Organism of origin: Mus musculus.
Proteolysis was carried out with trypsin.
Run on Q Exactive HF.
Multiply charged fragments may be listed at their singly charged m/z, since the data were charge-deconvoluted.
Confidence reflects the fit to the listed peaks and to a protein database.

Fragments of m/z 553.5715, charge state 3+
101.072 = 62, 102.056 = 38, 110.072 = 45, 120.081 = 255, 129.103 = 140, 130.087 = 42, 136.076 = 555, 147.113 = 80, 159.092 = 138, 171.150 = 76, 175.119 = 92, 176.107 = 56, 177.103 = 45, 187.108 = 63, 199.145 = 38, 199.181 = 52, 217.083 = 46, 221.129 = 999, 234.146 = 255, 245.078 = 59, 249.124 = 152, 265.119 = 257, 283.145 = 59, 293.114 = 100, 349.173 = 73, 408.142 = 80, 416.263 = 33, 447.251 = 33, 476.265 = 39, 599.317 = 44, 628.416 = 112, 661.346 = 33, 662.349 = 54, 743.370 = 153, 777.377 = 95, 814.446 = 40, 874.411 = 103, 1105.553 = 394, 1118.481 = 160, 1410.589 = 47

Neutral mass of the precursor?
By the relation M = (m/z − 1.00728) × 3, M is 1657.693 Da.

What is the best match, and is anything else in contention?
TFYEDEMGSHLDSK [high, 99%]

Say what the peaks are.
- 147.113: y1
- 234.146: y2
- 349.173: y3
- 599.317: y5
- 743.370: y7
- 874.411: y8
- 1118.481: y10
- 1410.589: y12
- 249.124: b2
- 129.103: y1-H2O
- 130.087: y1-NH3
- 221.129: a2
- 217.083: int. ED-CO
- 245.078: int. ED
- 265.119: int. YE-CO
- 293.114: int. YE
- 408.142: int. YED
- 102.056: Imm-E
- 110.072: Imm-H
- 120.081: Imm-F
- 136.076: Imm-Y

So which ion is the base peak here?
m/z: 221.129 | Ion: a2 | Description: the first 2 residues (TF), charge 1+, minus CO

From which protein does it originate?
A-kinase anchor protein 8-like (Akap8l, Q9R0L7), residues 399 to 412.

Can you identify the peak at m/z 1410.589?
m/z: 1410.589 | Ion: y12 | Description: the last 12 residues (YEDEMGSHLDSK), charge 1+